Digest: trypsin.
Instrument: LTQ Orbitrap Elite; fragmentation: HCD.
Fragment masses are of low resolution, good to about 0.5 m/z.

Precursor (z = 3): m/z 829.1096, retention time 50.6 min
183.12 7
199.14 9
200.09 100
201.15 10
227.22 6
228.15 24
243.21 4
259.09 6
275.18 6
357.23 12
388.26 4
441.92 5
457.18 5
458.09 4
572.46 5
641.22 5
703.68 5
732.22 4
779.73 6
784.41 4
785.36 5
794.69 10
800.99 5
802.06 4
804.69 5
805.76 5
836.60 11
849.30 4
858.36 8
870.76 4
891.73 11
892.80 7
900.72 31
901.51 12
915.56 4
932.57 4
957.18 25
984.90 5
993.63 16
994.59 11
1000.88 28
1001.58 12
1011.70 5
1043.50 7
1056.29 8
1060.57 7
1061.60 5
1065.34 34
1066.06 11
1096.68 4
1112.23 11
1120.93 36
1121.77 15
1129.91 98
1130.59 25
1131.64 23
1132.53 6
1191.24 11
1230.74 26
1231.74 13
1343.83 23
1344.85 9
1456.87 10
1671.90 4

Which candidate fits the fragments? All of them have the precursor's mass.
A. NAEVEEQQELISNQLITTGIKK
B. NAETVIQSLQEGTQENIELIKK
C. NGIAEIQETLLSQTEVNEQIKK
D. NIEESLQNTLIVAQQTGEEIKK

Which one? D, NIEESLQNTLIVAQQTGEEIKK. Matched ions (b and y): 4 for A, 2 for B, 6 for C and 21 for D.

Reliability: almost certain, 99%
Peak labels:
m/z 200.09: a2
m/z 1129.91: y20++
m/z 1120.93: y20-H2O++
m/z 1065.34: y19++
m/z 900.72: y16++
m/z 1000.88: y18++
m/z 1230.74: y11
m/z 957.18: y17++
m/z 228.15: b2
m/z 1131.64: y10
m/z 1343.83: y12
m/z 1231.74: y11 iso1
m/z 1001.58: a9
m/z 357.23: b3
m/z 836.60: y15++
m/z 891.73: y16-H2O++ or b16++
m/z 1456.87: y13
m/z 1344.85: y12 iso1
m/z 1056.29: y19-H2O++
m/z 1060.57: y9
m/z 1043.50: y9-NH3
m/z 275.18: y2
m/z 1132.53: y10 iso1
m/z 779.73: y14++
m/z 1061.60: y9 iso1
m/z 932.57: y8
m/z 915.56: y8-NH3
m/z 388.26: y3
m/z 1671.90: y15